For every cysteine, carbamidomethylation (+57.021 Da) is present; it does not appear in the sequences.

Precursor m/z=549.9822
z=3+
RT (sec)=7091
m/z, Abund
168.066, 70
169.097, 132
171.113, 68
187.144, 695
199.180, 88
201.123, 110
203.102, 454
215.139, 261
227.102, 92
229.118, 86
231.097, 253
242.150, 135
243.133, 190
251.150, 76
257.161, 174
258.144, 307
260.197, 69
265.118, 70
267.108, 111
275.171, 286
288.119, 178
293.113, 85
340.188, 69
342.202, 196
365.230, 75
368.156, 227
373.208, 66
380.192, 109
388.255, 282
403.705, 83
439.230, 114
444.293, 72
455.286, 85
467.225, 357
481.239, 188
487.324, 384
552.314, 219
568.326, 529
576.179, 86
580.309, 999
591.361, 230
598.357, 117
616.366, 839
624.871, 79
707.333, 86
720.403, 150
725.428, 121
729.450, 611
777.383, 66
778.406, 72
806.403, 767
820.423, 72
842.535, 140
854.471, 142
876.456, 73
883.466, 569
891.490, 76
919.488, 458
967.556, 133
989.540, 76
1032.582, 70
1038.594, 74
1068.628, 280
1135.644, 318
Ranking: {"VTEHIPEIIEVIQK": 0.99}
PTMs: none
Calculated monoisotopic mass: 1646.9243 Da
Error: +0.3 ppm
Explained intensity: 69%
Backbone bonds with an ion: 9 of 13
Protein's organism: Aquifex aeolicus
Precursor neutral mass: 1646.925 Da
Fragment assignments:
- b2, 201.123
- int. TE-CO, 203.102
- int. EI-CO, 215.139
- int. PE, 227.102
- int. EV, 229.118
- int. TE, 231.097
- int. IQ, 242.150
- int. EI, 243.133
- int. HI, 251.150
- y2-H2O, 257.161
- y2-NH3, 258.144
- int. EH, 267.108
- y2, 275.171
- int. IPE, 340.188
- int. IEV, 342.202
- y6²⁺, 365.230
- int. TEH, 368.156
- int. EHI, 380.192
- y3, 388.255
- b7²⁺, 403.705
- a4, 439.230
- int. IIEV, 455.286
- b4, 467.225
- int. TEHI, 481.239
- y4, 487.324
- a5, 552.314
- b5, 580.309
- y10²⁺, 591.361
- y5-H2O, 598.357
- y5, 616.366
- y6, 729.450
- a7, 778.406
- b7, 806.403
- y7, 842.535
- a8, 891.490
- b8, 919.488
- y9, 1068.628

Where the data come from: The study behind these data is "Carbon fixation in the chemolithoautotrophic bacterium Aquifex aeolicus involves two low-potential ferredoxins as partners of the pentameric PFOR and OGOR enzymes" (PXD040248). The sample material stems from Aquifex aeolicus. The sample: strain: VF5; material: cells; medium: SME mineral medium with thiosulfate under H2/CO2; time: late exponential phase; extract: total protein extract (5% SDS), S-Trap digestion. enzyme=trypsin. Instrument and fragmentation method: Q Exactive, HCD.